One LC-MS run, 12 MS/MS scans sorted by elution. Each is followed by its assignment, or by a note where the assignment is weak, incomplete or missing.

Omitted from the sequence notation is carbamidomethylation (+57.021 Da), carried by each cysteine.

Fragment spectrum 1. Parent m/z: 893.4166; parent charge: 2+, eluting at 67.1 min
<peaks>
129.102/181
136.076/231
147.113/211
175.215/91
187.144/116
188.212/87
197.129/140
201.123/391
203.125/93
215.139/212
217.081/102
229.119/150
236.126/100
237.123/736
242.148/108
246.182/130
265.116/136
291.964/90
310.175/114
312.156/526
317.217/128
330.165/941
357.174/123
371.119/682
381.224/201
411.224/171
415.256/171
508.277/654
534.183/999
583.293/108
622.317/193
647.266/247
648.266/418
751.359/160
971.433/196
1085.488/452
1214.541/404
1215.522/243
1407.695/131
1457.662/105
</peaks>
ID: LTDLQENGYENPTYK as its M+1 isotope, 90% or LTDLQ(+0.98)ENGYENPTYK, 10%
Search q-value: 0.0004
Ion assignments, assuming the first: 129.10: y1-H2O | 136.08: Y immonium | 147.11: y1 | 187.14: a2 | 197.13: b2-H2O | 201.12: int DL-CO | 215.14: b2 | 217.08: int TD | 229.12: int DL | 237.12: int TY-CO | 242.15: int LQ | 265.12: int TY | 310.18: y2 | 312.16: b3-H2O | 330.17: b3 | 357.17: int DLQ | 411.22: y3 | 508.28: y4 | 622.32: y5 | 751.36: y6 | 1085.49: y9 | 1214.54: y10 | 1457.66: b13-H2O

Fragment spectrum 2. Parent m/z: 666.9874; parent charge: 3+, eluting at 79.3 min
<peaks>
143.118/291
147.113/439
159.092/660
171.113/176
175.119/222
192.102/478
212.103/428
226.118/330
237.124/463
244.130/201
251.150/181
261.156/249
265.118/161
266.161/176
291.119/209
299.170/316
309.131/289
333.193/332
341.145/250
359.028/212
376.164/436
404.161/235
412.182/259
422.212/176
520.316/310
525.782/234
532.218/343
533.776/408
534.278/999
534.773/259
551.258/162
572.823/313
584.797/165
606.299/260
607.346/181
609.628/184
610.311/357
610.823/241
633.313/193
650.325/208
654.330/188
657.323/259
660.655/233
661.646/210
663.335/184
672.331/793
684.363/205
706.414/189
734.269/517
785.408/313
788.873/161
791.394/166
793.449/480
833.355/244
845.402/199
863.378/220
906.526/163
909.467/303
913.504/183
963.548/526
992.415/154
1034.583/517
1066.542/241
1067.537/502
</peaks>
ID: GNHIEVLDKEDDNWWK as its M+1 isotope, 99%
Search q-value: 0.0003
Ion assignments: 147.11: y1 | 159.09: W immonium | 291.12: b3-H2O | 309.13: b3 | 333.19: y2 | 422.21: b4 | 551.26: b5 | 609.63: y14+++ | 633.31: y4 | 650.33: b6 | 660.66: precursor-H2O+++ | 788.87: y12++ | 845.40: y13++ | 863.38: y6 | 992.42: y7

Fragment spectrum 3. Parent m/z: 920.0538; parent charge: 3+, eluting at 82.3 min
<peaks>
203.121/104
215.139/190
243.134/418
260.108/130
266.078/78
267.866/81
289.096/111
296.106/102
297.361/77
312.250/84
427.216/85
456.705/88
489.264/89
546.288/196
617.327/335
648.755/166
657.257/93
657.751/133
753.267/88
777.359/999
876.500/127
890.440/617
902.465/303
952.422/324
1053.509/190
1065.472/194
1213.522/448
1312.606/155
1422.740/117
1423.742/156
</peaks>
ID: LEAEGDEHCANSMVCYICAGNVEK as its M+2 isotope, 85%
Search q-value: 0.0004
Ion assignments: 215.14: a2 | 243.13: b2 | 260.11: int VC | 289.10: int CAG | 489.26: y4 | 546.29: y5 | 617.33: y6 | 657.26: b12++ | 777.36: y7 | 890.44: y8 | 1053.51: y9 | 1312.61: y11

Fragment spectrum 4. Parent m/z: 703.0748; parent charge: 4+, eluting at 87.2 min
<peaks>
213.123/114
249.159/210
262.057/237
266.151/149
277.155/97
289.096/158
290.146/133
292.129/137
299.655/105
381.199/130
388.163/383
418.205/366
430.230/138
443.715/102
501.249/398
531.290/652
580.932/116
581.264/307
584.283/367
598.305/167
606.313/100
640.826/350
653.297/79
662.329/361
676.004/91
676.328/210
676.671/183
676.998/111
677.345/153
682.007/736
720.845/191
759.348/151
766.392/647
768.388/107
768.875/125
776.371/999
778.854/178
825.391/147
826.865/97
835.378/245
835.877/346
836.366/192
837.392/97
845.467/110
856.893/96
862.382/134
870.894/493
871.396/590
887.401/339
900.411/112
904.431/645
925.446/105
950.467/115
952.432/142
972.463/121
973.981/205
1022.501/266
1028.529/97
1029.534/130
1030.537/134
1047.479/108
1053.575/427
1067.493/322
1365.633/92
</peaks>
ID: KTEAPPHVFCICDNAYQNMLQDR as its M+2 isotope, 99%
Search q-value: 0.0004
Ion assignments: 213.12: b2-NH3 | 266.15: y4++ | 290.15: y2 | 292.13: int YQ | 381.20: b7++ | 418.21: y3 | 430.23: b4 | 443.72: y7-H2O++ | 531.29: y4 | 580.93: b15+++ | 581.26: b15+++ isotope | 584.28: b10++ | 640.83: b11++ | 662.33: y5 | 720.85: b12++ | 759.35: y6-NH3 | 776.37: y6 | 826.87: b14-NH3++ | 835.38: b14++ | 835.88: b14++ isotope | 862.38: b15-NH3++ | 870.89: b15++ | 871.40: b15++ isotope | 887.40: y7-NH3 | 904.43: y7 | 952.43: b16++ | 1067.49: y8

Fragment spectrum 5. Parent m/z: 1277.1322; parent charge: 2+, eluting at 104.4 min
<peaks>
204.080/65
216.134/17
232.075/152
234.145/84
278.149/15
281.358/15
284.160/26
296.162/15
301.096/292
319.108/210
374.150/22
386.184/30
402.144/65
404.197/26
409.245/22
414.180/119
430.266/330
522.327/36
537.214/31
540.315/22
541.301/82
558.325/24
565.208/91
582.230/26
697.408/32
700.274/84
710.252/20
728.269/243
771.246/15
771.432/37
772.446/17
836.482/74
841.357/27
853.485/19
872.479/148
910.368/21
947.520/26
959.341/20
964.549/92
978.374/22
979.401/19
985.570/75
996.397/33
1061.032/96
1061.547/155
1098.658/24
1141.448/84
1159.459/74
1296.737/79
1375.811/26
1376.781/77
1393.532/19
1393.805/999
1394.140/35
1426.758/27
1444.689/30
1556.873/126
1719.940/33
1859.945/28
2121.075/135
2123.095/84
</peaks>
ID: CASLPSGCYYPPTLITNVQPVSK as its M+1 isotope, 99%
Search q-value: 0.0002
Ion assignments: 204.08: a2 | 216.13: y2-H2O | 232.08: b2 | 234.15: y2 | 278.15: int PPT-H2O | 284.16: int PVS | 296.16: int PPT | 301.10: b3-H2O | 319.11: b3 | 402.14: int PSGC | 409.25: int PPTL | 414.18: b4-H2O | 430.27: y4 | 522.33: int PPTLI | 540.32: y5-H2O | 541.30: y5-NH3 | 558.33: y5 | 565.21: int PSGCY | 697.41: y13++ | 728.27: int PSGCYY | 771.43: y7 | 872.48: y8 | 978.37: b9-H2O | 985.57: y9 | 996.40: b9 | 1061.03: y19++ | 1098.66: y10 | 1141.45: b10-H2O | 1159.46: b10 | 1296.74: y12 | 1375.81: y13-H2O | 1376.78: y13-NH3 | 1393.81: y13 | 1556.87: y14 | 1719.94: y15 | 2121.08: y19

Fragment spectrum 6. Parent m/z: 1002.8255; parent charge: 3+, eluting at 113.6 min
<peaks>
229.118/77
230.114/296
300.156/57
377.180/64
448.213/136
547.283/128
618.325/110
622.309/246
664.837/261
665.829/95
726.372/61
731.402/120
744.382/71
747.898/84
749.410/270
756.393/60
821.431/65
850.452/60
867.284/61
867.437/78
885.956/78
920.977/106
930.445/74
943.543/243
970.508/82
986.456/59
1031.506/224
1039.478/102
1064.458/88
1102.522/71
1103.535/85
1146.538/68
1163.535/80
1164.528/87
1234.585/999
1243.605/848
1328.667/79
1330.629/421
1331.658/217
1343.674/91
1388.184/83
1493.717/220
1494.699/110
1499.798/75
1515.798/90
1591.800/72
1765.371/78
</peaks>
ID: TQISGEKQEVIDLAYSPDGGWLAVASDR as its M+1 isotope, 90%
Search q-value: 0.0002
Ion assignments: 229.12: int EV | 230.11: b2 | 300.16: int DLA | 377.18: y3 | 448.21: y4 | 547.28: y5 | 618.33: y6 | 622.31: y12++ | 664.84: b12++ | 665.83: y13++ | 726.37: b7-H2O | 731.40: y7 | 744.38: b7 | 747.90: b14-H2O++ | 1146.54: y11 | 1243.61: y12 | 1328.67: b12 | 1330.63: y13 | 1493.72: y14

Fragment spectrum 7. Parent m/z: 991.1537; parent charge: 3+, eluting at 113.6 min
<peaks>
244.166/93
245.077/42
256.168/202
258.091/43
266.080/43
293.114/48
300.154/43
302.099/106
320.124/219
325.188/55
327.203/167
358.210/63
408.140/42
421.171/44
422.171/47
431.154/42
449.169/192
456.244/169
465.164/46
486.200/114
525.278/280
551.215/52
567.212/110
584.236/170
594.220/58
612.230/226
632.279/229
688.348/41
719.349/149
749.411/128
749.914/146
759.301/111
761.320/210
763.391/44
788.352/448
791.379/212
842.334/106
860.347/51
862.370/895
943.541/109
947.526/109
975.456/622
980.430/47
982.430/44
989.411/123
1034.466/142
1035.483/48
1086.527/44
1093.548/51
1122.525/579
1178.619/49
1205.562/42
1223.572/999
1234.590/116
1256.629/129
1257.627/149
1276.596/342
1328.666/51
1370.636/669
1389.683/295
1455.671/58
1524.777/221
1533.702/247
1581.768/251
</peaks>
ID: RNEYGVWELEIPCLDNGSLSIPHGSK as its M+1 isotope, 60%
Ion assignments: 486.20: int PCLD | 525.28: y5 | 719.35: b6 | 791.38: y15++ | 1034.47: b8 | 1223.57: b21++ | 1276.60: b10 | 1389.68: b11 | 1581.77: y15

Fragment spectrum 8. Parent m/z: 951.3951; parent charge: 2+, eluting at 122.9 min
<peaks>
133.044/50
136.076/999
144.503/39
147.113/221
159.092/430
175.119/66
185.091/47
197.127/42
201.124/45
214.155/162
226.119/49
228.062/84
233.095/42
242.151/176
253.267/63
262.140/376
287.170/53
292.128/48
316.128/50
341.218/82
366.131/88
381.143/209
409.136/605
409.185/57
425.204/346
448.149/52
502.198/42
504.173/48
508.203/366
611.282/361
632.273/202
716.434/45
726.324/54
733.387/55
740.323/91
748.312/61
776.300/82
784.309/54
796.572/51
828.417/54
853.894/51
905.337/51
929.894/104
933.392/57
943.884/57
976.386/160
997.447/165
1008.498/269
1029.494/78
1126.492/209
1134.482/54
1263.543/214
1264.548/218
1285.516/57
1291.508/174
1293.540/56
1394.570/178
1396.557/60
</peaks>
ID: (+43.01)-SDYVMHEAWEWYDK, 90%
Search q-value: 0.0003
Ion assignments: 136.08: Y immonium | 147.11: y1 | 159.09: W immonium | 228.06: b2-H2O | 262.14: y2 | 316.13: int WE | 381.14: a3 | 409.14: b3 | 425.20: y3 | 508.20: b4 | 611.28: y4 | 632.27: y9++ | 740.32: y5 | 748.31: a6 | 776.30: b6 | 905.34: b7 | 976.39: b8 | 997.45: y7 | 1126.49: y8 | 1263.54: y9 | 1264.55: y9 isotope | 1291.51: b10 | 1394.57: y10

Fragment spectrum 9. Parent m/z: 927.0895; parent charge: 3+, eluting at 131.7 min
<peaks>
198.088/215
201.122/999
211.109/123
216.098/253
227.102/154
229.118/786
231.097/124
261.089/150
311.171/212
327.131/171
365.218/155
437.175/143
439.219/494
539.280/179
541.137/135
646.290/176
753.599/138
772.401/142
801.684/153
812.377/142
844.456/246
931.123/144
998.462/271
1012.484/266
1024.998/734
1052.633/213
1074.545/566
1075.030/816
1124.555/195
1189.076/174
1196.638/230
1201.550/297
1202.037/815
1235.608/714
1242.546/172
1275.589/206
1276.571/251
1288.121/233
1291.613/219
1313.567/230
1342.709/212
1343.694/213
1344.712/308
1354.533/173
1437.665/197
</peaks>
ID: EVFPGGVIDKCDFADEWMELYEK as its M+2 isotope, 90%
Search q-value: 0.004
Ion assignments: 201.12: a2 | 211.11: b2-H2O | 229.12: b2 | 311.17: int PGGV | 439.22: y3 | 539.28: int PGGVID | 812.38: y6 | 998.46: y7 | 1201.55: y20++ | 1242.55: y9 | 1313.57: y10

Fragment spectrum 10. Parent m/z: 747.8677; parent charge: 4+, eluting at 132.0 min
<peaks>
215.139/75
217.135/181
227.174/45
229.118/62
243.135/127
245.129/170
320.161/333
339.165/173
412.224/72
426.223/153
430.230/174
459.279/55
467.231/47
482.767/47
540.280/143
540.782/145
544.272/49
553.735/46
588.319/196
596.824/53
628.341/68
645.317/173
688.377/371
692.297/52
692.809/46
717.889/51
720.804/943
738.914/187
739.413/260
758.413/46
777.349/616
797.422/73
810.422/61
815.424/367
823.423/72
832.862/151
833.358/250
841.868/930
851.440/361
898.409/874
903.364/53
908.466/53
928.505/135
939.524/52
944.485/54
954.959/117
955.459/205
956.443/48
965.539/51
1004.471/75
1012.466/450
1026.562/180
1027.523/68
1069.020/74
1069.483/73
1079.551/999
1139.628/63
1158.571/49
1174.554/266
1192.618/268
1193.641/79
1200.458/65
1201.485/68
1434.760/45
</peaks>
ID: TRVPSFYLDILEIGNYWGCDEGARR as its M+1 isotope, 99%
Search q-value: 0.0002
Ion assignments: 215.14: int LE-CO | 227.17: int IL | 229.12: int LD | 243.14: int LE | 426.22: b7++ | 459.28: y4 | 482.77: b8++ | 540.28: b9++ | 540.78: b9++ isotope | 553.74: y9++ | 588.32: y5 | 596.82: b10++ | 688.38: b6 | 692.30: y11++ | 717.89: b12++ | 720.80: y12++ | 777.35: y13++ | 832.86: y14-H2O++ | 833.36: y14-NH3++ | 841.87: y14++ | 851.44: b7 | 898.41: y15++ | 903.36: y8-NH3 | 954.96: y16++ | 955.46: y16++ isotope | 1012.47: y17++ | 1069.02: y18++ | 1079.55: b9 | 1192.62: b10 | 1434.76: b12

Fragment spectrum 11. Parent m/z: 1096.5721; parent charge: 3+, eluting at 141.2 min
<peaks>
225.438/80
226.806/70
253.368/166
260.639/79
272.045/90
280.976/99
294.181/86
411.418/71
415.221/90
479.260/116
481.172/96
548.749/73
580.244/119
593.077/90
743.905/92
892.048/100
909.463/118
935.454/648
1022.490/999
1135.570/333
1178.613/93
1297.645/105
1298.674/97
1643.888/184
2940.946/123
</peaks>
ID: LRPLSYPQTDVFLICFSLISPASYENVR as its M+2 isotope, 60%
Ion assignments: 935.45: y8 | 1022.49: y9 | 1135.57: y10 | 1643.89: b14

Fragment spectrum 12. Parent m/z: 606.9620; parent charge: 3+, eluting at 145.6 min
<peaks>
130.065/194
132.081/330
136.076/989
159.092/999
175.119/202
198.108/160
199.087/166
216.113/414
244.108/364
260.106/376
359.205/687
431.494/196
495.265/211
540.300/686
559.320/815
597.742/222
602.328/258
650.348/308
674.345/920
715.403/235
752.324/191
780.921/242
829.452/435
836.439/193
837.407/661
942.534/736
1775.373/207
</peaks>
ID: GWFGLSFWYDTVSPR as its M+1 isotope, 90%
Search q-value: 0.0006
Ion assignments: 136.08: Y immonium | 159.09: W immonium | 175.12: y1 | 216.11: a2 | 244.11: b2 | 359.21: y3 | 559.32: y5 | 674.35: y6 | 837.41: y7

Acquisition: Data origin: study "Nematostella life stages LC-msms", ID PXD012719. The material is from Nematostella vectensis. The proteins were cleaved with trypsin. Acquisition details: instrument Q Exactive, fragmentation HCD.